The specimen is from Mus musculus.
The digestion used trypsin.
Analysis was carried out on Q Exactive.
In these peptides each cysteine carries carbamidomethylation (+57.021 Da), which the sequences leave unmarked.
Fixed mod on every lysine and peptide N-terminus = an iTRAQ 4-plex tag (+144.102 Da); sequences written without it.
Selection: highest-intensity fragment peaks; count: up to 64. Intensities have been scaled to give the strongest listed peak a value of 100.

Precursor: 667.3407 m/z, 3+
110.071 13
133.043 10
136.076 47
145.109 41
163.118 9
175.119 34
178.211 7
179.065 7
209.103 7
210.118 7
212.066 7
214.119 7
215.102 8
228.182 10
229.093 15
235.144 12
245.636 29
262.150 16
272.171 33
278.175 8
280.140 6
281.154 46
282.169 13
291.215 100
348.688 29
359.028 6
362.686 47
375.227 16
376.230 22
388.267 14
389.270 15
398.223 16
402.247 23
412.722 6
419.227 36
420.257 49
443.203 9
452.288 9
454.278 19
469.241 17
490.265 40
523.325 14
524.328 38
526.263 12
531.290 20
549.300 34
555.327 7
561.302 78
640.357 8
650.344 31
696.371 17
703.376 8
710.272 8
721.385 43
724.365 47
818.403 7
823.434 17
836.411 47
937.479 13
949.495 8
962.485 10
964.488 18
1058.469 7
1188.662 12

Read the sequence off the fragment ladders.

The precursor appears at m/z 667.3407 with charge 3+; its neutral mass is 1999.000 Da.

y series, reading in from the C-terminus, initial value water plus a proton (19.018):
y1 291.215: +272.197 = K(+144.10)
y2 420.257: +129.042 = E
y3 549.300: +129.043 = E
y4 650.344: +101.044 = T
y5 721.385: +71.041 = A
y6 836.411: +115.026 = possibly D
y7 949.495: +113.084 = L/I
Step from the last y ion to MH+: 1050.51 = a stretch that the mass alone does not identify

Beginning at a proton (1.007), read the b ions from the N-terminus:
b1 282.169: +281.162 = H with the terminal +144.10
b2 419.227: +137.058 = H
b3 490.265: +71.038 = A
b4 561.302: +71.037 = A
b5 724.365: +163.063 = Y
b6 823.434: +99.069 = V
b7 937.479: +114.045 = N

Between the cleavages of b 937.479 and y 949.495, by the precursor mass: 114.04 = N

The steps fix HHAAYVNNL<115.026>ATEEK, where a mass stands for residues that they leave open. Leu and Ile weigh the same, so both are written L.

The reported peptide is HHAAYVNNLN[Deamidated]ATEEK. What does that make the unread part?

115.026: N[Deamidated], 115.027 by calculation
Peptide mass: 1999.000 Da (calculated).

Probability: 99%
Peak labels:
y1+ 291.215
b4+ 561.302
y2+ 420.257
Y immonium 136.076
b5++ 362.686
b5+ 724.365
y6+ 836.411
b4++ 281.154
y5+ 721.385
tag ion 145.109
b3+ 490.265
b2+ 419.227
y3+ 549.300
y4+ 650.344
b3++ 245.636
y2-H2O+ 402.247
y3-H2O+ 531.290
a5+ 696.371
b7++ 469.241
b6+ 823.434
internal-NN 229.093
b7+ 937.479
H immonium 110.071
b1+ 282.169
b8++ 526.263
internal-HAAY 443.203
y5-H2O+ 703.376
y7+ 949.495
y6-H2O+ 818.403
internal-HA 209.103
b2++ 210.118
internal-VN 214.119
internal-HAA 280.140